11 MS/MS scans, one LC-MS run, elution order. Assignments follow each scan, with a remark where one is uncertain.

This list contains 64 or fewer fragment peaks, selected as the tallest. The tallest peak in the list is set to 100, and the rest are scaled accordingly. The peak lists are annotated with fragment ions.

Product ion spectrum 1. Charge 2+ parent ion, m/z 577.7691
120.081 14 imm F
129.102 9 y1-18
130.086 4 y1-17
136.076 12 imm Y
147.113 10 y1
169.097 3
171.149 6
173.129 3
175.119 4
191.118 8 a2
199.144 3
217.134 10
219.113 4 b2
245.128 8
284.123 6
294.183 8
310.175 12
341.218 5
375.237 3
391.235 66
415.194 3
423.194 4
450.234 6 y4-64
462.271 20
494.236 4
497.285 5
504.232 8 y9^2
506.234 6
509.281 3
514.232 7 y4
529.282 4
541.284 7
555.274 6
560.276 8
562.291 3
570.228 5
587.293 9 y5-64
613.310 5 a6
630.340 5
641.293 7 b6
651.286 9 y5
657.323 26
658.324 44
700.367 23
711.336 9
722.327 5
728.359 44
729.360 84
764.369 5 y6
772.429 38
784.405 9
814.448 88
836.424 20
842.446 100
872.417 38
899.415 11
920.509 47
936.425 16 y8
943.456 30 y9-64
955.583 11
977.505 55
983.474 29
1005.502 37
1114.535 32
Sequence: FAGDLHM(+15.99)YGK (75%)

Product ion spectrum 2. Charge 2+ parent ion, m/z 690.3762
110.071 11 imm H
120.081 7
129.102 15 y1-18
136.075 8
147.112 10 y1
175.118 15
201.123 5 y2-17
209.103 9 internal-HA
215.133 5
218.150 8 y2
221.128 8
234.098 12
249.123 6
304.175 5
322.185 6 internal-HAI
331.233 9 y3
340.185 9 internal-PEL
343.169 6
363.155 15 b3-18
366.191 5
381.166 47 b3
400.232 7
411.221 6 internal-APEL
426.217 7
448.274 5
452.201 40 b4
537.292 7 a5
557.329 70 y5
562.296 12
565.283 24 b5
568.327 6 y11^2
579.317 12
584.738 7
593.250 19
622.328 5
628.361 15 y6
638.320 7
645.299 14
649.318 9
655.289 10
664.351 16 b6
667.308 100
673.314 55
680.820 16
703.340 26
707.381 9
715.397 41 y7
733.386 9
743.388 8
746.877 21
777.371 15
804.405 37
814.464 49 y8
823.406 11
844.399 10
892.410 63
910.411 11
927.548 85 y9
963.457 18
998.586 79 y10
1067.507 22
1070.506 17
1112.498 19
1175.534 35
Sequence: GWHAIVSAPELAK via the M+1 peak (99%)
Protein match: Clp R domain-containing protein (PPAR00522_LOCUS20450, A0A7S0YRK3)

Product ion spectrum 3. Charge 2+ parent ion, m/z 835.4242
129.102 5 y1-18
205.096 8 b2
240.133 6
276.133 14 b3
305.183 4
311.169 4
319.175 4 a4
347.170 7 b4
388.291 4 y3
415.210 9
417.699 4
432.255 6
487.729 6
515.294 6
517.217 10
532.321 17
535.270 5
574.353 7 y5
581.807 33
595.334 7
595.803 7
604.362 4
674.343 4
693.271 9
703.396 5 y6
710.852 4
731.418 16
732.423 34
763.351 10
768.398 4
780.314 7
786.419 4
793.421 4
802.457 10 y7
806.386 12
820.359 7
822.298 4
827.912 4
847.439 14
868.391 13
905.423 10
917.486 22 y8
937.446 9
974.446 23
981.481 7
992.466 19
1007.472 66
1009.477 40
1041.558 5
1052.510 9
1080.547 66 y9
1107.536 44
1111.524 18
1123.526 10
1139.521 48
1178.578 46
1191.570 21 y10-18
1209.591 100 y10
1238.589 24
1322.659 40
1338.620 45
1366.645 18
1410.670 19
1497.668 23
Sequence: FGAALEYDVEADIKK via the M+1 peak (99%)
Protein match: Adenylosuccinate synthetase (PPAR00522_LOCUS1097, A0A7S0UPU2)

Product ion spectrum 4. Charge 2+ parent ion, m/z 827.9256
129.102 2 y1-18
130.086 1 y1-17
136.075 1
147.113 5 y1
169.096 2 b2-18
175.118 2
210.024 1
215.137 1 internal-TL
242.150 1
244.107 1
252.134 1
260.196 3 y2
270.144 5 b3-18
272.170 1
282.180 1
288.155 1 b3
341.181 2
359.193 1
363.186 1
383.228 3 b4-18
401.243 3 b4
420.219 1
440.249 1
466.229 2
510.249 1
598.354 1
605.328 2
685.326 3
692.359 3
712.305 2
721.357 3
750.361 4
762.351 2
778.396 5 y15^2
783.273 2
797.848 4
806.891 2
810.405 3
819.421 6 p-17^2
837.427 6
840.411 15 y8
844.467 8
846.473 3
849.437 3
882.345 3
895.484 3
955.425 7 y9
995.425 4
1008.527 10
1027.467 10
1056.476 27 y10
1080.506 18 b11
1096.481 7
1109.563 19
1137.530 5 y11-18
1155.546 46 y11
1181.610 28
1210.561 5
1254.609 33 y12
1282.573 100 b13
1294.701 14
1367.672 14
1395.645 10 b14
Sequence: VSTLVVTDAGDSDILK + a sodium ion in place of a proton (+21.982 Da) (site open) (90%)
Protein match: Ribosomal protein eL8/eL30/eS12/Gadd45 domain-containing protein (PPAR00522_LOCUS7773, A0A7S0YE62)

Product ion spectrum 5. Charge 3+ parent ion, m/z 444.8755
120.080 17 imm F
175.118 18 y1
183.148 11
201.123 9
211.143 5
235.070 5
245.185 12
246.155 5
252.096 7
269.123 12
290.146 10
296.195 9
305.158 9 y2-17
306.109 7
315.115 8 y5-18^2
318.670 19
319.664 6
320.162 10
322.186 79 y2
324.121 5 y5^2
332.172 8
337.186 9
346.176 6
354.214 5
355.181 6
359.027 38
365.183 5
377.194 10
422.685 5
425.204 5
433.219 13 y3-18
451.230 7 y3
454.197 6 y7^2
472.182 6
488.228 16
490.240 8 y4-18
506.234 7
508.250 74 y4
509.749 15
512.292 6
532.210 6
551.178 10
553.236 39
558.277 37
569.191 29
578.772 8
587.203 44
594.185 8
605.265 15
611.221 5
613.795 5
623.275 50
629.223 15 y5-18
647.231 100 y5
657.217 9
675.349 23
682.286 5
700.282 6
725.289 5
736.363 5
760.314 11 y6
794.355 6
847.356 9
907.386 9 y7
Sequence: NTPIFIDGEFR + an aluminium ion in place of three protons (+23.958 Da) (site open) (90%)
Protein match: methylmalonate-semialdehyde dehydrogenase (CoA acylating) (PPAR00522_LOCUS416, A0A7S0UIT6)

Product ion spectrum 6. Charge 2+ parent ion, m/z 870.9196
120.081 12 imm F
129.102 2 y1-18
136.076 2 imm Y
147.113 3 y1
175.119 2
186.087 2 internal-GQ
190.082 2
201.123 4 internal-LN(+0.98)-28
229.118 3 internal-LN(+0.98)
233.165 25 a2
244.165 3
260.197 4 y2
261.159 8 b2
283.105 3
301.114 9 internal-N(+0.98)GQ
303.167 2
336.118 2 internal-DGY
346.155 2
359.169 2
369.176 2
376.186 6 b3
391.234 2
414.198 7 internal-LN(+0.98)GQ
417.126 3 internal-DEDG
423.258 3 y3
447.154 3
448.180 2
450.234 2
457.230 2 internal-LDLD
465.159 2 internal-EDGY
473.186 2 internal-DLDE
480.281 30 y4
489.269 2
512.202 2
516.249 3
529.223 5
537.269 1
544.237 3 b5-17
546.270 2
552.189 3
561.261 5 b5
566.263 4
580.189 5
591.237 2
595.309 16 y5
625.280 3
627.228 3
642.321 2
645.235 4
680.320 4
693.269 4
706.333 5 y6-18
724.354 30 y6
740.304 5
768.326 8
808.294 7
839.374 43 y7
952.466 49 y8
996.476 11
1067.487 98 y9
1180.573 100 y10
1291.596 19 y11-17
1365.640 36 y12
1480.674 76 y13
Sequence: FLN(+0.98)GQLDLDEDGYIK (99%)
Protein match: Thioredoxin reductase (PPAR00522_LOCUS14287, A0A7S0V3V0)

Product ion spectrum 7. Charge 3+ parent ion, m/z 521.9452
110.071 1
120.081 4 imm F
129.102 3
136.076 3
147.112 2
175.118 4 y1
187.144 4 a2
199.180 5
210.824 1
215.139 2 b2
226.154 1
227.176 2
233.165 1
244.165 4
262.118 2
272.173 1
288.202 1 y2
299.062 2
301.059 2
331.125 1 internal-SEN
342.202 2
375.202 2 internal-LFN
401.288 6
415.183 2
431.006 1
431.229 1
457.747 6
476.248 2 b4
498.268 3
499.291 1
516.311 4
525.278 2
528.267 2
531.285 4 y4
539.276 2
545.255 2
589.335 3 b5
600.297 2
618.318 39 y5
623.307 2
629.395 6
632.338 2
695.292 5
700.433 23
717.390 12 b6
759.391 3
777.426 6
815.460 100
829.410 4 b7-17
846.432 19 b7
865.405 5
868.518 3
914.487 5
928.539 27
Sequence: TLFNLQEVSENIR via the M+1 peak (98%)
Protein match: 4-hydroxy-3-methylbut-2-en-1-yl diphosphate synthase (ferredoxin), chloroplastic (PPAR00522_LOCUS323, A0A7S0ULX5)

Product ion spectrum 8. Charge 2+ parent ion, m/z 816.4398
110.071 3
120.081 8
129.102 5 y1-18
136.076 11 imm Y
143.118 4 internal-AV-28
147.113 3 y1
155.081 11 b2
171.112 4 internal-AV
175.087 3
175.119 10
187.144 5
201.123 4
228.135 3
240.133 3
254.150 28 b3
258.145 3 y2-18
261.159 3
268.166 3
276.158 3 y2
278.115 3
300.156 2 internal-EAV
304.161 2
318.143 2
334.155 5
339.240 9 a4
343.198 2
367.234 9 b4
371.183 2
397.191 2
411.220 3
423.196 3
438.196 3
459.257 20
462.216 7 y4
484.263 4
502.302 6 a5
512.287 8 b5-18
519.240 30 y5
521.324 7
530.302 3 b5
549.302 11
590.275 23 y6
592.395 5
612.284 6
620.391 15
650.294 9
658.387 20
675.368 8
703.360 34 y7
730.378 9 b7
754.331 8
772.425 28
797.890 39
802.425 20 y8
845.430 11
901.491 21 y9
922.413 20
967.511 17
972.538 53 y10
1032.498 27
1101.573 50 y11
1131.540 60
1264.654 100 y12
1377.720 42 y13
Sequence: PGVIYEAVVLAGGEEK via the M+1 peak (99%)
Protein match: Translation initiation factor eIF2B subunit gamma (PPAR00522_LOCUS20252, A0A7S0YP38)

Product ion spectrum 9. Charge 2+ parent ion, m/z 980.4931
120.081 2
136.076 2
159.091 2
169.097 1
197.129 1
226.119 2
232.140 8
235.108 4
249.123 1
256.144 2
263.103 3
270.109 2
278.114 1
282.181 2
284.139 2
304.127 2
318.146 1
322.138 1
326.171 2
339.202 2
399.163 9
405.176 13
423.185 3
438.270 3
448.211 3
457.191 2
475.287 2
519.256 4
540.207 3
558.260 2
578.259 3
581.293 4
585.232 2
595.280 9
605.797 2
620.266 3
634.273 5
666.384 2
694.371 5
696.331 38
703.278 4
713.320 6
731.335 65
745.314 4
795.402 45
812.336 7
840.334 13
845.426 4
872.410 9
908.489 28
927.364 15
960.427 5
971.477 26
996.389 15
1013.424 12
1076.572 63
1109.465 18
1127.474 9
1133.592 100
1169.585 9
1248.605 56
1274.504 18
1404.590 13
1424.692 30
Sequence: unidentified

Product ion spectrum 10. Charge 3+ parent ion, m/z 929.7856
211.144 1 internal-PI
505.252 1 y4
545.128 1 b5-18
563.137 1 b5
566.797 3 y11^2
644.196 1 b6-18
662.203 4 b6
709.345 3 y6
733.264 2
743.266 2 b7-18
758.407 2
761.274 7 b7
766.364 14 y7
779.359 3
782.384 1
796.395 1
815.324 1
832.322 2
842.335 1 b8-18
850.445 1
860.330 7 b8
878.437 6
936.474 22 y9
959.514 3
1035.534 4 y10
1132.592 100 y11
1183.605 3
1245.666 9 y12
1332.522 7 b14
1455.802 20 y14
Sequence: N(+0.98)GDC(+57.02)DVVVAGGSEAPIIPVGLGGFVAC(+57.02)R (90%)
Protein match: 3-oxoacyl-[acyl-carrier-protein] synthase (PPAR00522_LOCUS16765, A0A7S0V9B0)

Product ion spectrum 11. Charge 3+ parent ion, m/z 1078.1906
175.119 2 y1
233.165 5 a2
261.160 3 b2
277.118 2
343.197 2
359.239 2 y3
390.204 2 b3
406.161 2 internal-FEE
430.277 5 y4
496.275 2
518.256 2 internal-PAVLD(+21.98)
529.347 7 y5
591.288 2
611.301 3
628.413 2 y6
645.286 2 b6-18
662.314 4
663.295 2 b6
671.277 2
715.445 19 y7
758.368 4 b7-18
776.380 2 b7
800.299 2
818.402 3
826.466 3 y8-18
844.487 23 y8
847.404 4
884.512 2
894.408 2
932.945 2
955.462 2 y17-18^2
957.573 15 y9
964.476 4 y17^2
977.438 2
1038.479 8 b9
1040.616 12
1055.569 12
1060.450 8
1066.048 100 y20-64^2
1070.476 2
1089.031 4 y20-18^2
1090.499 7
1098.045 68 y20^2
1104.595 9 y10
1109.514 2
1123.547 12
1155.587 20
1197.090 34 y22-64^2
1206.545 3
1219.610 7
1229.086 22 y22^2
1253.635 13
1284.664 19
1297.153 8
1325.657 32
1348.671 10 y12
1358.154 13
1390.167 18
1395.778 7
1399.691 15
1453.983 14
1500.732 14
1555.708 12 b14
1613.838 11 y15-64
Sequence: IFEEGSLFDPAVLDITDEDM(+15.99)LESVVAAIR with a sodium ion in place of a proton (+21.982 Da) (unlocalised) (90%)
Protein match: 60S acidic ribosomal protein P0 (PPAR00522_LOCUS22097, A0A7S0YXH1)

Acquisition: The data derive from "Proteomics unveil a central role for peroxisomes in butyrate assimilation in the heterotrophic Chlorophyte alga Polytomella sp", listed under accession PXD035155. Sampled organism(s): Polytomella sp. SAG 198.80. Experimental condition: strain: SAG 198.80; material: cells; medium: HBP medium with butyrate (1 gC/L); time: exponential growth phase. The digest was prepared with trypsin. MS used: Q Exactive HF.